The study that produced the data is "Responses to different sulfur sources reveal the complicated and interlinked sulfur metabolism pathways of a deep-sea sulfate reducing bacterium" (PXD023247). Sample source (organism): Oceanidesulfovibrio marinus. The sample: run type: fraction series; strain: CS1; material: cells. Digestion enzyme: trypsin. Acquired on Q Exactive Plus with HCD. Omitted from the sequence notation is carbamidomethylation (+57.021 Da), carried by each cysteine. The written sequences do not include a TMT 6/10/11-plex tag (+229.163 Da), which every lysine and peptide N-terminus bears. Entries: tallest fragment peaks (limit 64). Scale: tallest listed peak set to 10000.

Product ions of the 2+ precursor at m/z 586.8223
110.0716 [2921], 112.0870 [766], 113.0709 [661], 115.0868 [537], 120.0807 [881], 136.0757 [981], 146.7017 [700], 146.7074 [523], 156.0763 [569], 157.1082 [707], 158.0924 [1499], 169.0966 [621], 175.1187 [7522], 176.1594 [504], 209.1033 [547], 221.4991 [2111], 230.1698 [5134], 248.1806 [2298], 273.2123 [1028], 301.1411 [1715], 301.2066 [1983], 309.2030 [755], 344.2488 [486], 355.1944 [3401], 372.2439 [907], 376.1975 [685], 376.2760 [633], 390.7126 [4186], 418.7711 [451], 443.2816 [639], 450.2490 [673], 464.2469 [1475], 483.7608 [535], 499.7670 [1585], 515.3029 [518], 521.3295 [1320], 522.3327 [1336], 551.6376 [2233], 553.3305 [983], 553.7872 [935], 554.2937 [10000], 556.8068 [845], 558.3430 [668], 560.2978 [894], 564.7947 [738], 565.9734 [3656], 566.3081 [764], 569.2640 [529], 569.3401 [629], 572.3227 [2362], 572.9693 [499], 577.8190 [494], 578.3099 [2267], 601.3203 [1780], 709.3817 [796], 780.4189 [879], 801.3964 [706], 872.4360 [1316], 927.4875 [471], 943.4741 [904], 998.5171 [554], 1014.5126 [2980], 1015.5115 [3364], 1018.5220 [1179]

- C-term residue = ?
  Arginine, i.e. R.

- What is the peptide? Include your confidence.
  AAAEHAFAR (0.99)

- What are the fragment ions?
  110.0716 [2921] Imm-H, 112.0870 [766] Imm-R-NH3, 113.0709 [661] n/a, 115.0868 [537] n/a, 120.0807 [881] Imm-F, 136.0757 [981] n/a, 146.7017 [700] n/a, 146.7074 [523] n/a, 156.0763 [569] n/a, 157.1082 [707] y1-H2O, 158.0924 [1499] y1-NH3, 169.0966 [621] n/a, 175.1187 [7522] y1, 176.1594 [504] n/a, 209.1033 [547] int HA, 221.4991 [2111] n/a, 230.1698 [5134] cleaved tag, 248.1806 [2298] n/a, 273.2123 [1028] a1, 301.1411 [1715] n/a, 301.2066 [1983] b1, 309.2030 [755] n/a, 344.2488 [486] a2, 355.1944 [3401] b5++, 372.2439 [907] b2, 376.1975 [685] y3-NH3, 376.2760 [633] n/a, 390.7126 [4186] b6++, 418.7711 [451] n/a, 443.2816 [639] b3, 450.2490 [673] n/a, 464.2469 [1475] b7++, 483.7608 [535] n/a, 499.7670 [1585] b8++, 515.3029 [518] n/a, 521.3295 [1320] n/a, 522.3327 [1336] n/a, 551.6376 [2233] n/a, 553.3305 [983] n/a, 553.7872 [935] n/a, 554.2937 [10000] n/a, 556.8068 [845] n/a, 558.3430 [668] n/a, 560.2978 [894] n/a, 564.7947 [738] n/a, 565.9734 [3656] n/a, 566.3081 [764] n/a, 569.2640 [529] n/a, 569.3401 [629] n/a, 572.3227 [2362] b4, 572.9693 [499] n/a, 577.8190 [494] precursor-H2O++, 578.3099 [2267] precursor-NH3++, 601.3203 [1780] y5, 709.3817 [796] b5, 780.4189 [879] b6, 801.3964 [706] y7, 872.4360 [1316] y8, 927.4875 [471] b7, 943.4741 [904] n/a, 998.5171 [554] b8, 1014.5126 [2980] n/a, 1015.5115 [3364] n/a, 1018.5220 [1179] n/a

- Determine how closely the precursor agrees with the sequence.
  Referenced to the computed m/z of 586.8223, the error is 0.0 ppm.

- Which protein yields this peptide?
  Peptidase M48 Ste24p (E8L03_19925, A0ABX6NK60), residues 597 to 605.

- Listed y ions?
  y1, y5, y7 and y8.